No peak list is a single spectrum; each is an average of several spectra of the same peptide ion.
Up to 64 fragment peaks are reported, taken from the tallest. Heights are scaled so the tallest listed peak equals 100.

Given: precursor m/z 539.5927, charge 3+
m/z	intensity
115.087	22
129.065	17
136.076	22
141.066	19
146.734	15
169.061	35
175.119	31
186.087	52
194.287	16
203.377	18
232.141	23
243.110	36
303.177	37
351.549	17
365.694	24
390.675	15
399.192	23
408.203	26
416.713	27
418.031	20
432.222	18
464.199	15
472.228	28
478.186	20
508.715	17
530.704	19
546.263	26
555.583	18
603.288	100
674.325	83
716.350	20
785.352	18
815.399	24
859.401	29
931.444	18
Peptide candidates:
1. GQGVHHAAGQAGNEAGR: near certain
Modified residues: none
Formula: C64H101N27O23
Monoisotopic mass: 1615.7564 Da
Bond coverage: 11 of 16
Species: Homo sapiens
Residues whose order the peaks leave open: G1-Q2, V4-A8
Peak assignments:
603.29	y6
674.33	y7
186.09	b2
303.18	y3
243.11	b3
169.06	b2-17
175.12	y1
859.40	y9
472.23	b10^2
546.26	y5
408.20	b9^2
815.40	b9
232.14	y2
399.19	b9-18^2
716.35	y15^2
432.22	y4
785.35	y8-17
129.07	internal AG

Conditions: Sample origin: Homo sapiens. These are HCD spectra.